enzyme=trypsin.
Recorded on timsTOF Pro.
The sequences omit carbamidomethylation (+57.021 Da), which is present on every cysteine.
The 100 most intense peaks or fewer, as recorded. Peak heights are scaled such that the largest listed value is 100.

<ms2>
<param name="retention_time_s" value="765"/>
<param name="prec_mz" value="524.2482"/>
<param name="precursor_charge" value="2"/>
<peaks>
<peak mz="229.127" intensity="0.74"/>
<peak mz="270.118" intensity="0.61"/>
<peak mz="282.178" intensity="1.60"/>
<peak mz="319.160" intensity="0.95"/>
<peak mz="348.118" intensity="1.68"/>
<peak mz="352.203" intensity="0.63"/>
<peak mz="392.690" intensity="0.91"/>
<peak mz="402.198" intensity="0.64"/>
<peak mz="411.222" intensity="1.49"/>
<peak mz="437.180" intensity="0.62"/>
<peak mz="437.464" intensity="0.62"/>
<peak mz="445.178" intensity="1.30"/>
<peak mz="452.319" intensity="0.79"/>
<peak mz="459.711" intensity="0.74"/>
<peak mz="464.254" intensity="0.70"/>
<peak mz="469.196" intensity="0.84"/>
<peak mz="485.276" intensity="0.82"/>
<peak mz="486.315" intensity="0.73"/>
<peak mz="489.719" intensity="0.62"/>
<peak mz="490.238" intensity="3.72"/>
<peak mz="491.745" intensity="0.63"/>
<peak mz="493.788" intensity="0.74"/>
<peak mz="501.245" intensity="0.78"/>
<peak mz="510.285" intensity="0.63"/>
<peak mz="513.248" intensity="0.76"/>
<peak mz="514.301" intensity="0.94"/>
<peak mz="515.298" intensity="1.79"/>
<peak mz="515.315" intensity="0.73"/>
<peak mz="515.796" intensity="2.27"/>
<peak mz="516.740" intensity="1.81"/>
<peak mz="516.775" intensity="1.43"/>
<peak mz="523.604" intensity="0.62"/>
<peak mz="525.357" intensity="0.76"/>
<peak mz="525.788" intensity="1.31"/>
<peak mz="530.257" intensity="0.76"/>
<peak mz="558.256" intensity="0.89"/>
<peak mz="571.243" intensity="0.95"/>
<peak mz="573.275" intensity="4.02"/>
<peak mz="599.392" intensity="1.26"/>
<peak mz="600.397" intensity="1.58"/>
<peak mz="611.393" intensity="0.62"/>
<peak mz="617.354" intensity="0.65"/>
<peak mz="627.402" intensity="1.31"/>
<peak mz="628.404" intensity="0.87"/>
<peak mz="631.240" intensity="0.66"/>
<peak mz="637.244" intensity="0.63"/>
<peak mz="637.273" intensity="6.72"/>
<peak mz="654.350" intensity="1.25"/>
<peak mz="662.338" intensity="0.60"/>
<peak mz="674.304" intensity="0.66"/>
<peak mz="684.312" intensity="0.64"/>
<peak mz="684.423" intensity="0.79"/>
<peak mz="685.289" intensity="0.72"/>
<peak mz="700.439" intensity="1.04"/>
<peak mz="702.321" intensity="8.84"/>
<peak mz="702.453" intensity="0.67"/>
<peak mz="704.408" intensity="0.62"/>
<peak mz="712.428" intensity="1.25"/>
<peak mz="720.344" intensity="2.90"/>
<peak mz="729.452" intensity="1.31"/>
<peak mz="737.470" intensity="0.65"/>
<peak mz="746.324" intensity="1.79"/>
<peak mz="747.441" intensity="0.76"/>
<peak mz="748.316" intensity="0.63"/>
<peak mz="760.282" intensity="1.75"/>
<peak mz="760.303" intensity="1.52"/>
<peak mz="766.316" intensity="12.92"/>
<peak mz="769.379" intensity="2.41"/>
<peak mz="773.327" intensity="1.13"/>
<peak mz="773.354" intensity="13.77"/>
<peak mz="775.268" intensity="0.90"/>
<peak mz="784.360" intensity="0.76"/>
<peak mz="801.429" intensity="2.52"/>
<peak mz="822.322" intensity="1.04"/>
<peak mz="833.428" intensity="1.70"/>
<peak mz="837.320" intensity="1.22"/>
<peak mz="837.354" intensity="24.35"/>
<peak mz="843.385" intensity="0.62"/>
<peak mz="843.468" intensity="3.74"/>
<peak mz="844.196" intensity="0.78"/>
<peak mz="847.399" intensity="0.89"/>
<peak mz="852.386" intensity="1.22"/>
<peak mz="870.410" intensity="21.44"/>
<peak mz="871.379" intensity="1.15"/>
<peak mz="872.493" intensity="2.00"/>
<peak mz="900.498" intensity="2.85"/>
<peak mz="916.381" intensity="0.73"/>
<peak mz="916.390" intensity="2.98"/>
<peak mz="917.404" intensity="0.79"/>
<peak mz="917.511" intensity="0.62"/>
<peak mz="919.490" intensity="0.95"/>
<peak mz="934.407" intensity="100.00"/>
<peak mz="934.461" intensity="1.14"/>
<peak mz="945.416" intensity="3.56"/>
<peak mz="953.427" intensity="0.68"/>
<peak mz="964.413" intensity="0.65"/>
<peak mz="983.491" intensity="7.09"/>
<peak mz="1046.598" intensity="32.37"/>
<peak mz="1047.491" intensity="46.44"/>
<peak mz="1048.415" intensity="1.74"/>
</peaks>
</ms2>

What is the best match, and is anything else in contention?
LPAEM(ox)WER
Reliability: 0.99

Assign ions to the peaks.
490.24: y3+, 637.27: y4+, 766.32: y5+, 837.35: y6+, 934.41: y7+, 282.18: b3+, 411.22: b4+, 558.26: b5+, 573.28: y4-CH4SO+, 702.32: y5-CH4SO+, 773.35: y6-CH4SO+, 870.41: y7-CH4SO+, 916.39: y7-H2O+, 1047.49: precursor+, 348.12: internal AEM(ox)

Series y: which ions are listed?
y3, y4, y5, y6 and y7.

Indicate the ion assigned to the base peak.
That's y7+ at m/z 934.407, in other words the last 7 residues (PAEMWER), charge 1+.

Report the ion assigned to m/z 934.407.
The peak at m/z 934.407 is y7+: the last 7 residues (PAEMWER), charge 1+.